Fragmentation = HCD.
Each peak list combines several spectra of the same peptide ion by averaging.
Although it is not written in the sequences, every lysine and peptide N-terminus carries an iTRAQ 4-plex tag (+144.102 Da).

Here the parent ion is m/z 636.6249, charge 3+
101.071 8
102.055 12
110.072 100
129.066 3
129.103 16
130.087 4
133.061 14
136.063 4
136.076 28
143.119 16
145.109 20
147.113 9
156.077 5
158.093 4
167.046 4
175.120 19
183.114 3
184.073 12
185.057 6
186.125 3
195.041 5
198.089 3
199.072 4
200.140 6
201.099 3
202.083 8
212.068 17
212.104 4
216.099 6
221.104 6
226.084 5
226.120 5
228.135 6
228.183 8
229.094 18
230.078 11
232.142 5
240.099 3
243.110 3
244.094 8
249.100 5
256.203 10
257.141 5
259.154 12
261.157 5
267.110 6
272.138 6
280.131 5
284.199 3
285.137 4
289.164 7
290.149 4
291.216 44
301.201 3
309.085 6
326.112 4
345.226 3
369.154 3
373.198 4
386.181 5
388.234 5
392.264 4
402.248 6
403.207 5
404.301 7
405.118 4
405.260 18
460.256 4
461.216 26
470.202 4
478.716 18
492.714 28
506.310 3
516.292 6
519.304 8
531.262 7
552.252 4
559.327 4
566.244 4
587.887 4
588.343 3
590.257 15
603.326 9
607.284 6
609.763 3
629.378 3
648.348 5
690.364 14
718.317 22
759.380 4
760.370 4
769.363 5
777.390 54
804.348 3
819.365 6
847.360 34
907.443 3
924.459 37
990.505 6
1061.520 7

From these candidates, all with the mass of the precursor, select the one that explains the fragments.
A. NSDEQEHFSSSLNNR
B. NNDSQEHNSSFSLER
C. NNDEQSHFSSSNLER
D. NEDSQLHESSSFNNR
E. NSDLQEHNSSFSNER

Best fit: A
b and y ions with a match: 18 for A, 3 for B, 3 for C, 6 for D and 3 for E.

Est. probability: 99%
Explained peaks: [(101.071, "Imm-Q"), (102.055, "Imm-E"), (110.072, "Imm-H"), (145.109, "tag ion"), (158.093, "y1-NH3"), (175.120, "y1"), (200.140, "LN-CO internal"), (201.099, "NN-CO internal"), (228.135, "LN internal"), (229.094, "NN internal"), (249.100, "EH-H2O internal"), (257.141, "HF-CO internal"), (259.154, "b1"), (267.110, "EH internal"), (272.138, "y2-NH3"), (285.137, "HF internal"), (289.164, "y2"), (386.181, "y3-NH3"), (403.207, "y3"), (461.216, "b3"), (492.714, "b7++"), (516.292, "y4"), (531.262, "y9++"), (566.244, "b8++"), (590.257, "b4"), (603.326, "y5"), (609.763, "b9++"), (690.364, "y6"), (718.317, "b5"), (759.380, "y7-H2O"), (760.370, "y7-NH3"), (777.390, "y7"), (819.365, "a6"), (847.360, "b6"), (924.459, "y8"), (1061.520, "y9")]